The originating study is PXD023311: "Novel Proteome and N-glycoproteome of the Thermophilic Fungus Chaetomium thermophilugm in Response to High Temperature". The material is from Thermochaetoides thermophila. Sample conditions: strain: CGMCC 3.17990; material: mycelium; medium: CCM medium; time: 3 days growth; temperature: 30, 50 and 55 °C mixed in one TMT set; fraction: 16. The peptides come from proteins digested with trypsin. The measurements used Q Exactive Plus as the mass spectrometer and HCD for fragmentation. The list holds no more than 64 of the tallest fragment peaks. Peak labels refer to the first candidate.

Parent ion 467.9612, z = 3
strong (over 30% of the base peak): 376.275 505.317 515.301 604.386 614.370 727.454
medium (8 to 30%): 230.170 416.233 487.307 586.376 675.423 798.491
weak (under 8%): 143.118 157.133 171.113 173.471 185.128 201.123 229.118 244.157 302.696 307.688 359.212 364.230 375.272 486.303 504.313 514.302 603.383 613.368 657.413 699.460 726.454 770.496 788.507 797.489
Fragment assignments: 376.275 y1 +K(+229.16), 505.317 y2 +E, 604.386 y3 +V, 302.696 y3^2, 675.423 y4 +A, 788.507 y5 +L, 359.212 b1 +(+229.16)-E, 416.233 b2 +G, 515.301 b3 +V, 614.370 b4 +V, 727.454 b5 +L, 798.491 b6 +A, 244.157 y2-H2O^2, 586.376 y3-H2O, 657.413 y4-H2O, 770.496 y5-H2O, 487.307 a3, 699.460 a5, 143.118 int AV-CO, 157.133 int LA-CO, 171.113 int AV, 185.128 int LA, 201.123 int VE-CO, 229.118 int VE, 230.170 tag ion
Sequence: (+229.16)-EGVVLAVEK(+229.16), 0.99
Formula: C58[13C]8H114N12[15N]2O18
Error: -1.9 ppm
Share of listed intensity explained: 96%
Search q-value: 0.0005
Taxon: Chaetomium thermophilum
Observed mass: 1400.862 Da